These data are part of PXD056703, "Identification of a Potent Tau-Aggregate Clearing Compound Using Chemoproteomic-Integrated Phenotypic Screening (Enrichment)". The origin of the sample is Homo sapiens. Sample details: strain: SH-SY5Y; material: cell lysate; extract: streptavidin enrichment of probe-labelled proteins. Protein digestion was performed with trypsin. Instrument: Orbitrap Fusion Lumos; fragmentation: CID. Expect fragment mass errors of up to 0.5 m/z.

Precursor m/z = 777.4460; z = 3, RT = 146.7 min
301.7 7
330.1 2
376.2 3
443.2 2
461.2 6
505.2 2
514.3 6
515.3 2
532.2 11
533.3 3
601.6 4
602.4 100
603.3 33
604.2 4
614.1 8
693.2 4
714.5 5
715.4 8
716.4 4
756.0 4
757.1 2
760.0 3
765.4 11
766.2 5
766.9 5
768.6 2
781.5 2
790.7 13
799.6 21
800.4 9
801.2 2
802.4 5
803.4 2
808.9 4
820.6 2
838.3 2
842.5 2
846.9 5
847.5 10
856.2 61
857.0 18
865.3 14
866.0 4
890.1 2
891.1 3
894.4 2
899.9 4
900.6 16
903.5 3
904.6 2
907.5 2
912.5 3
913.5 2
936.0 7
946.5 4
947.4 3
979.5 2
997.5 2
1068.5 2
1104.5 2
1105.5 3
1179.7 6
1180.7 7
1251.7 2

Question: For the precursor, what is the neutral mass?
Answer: M = (m/z − 1.00728) × 3 = 2329.316 Da.

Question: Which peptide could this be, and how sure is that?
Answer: VM(ox)TIAPGLFGTPLLTSLPEK(tmt)
Estimated confidence: firm, 99%
Next best: none found

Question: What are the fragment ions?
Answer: y(3)²⁺ 301.7 | y(1) 376.2 | b(4)-H2O 443.2 | b(4) 461.2 | y(2) 505.2 | b(5)-H2O 514.3 | b(5)-H2O 13C 515.3 | b(5) 532.2 | b(5) 13C 533.3 | y(3) 602.4 | y(3) 13C 603.3 | b(14)²⁺ 714.5 | y(4) 715.4 | y(4) 13C 716.4 | b(15)²⁺ 765.4 | b(16)-H2O²⁺ 799.6 | y(5) 802.4 | y(5) 13C 803.4 | b(17)-H2O²⁺ 856.2 | b(17)²⁺ 865.3 | y(15)²⁺ 899.9 | y(6) 903.5 | b(9) 946.5 | b(11) 1104.5

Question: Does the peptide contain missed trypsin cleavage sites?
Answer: The peptide contains none.

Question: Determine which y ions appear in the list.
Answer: y1, y2, y3, y4, y5, y6 and y15.

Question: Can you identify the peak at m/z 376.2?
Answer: Ion: y(1). m/z: 376.2. Corresponds to the last residue (K), charge 1+.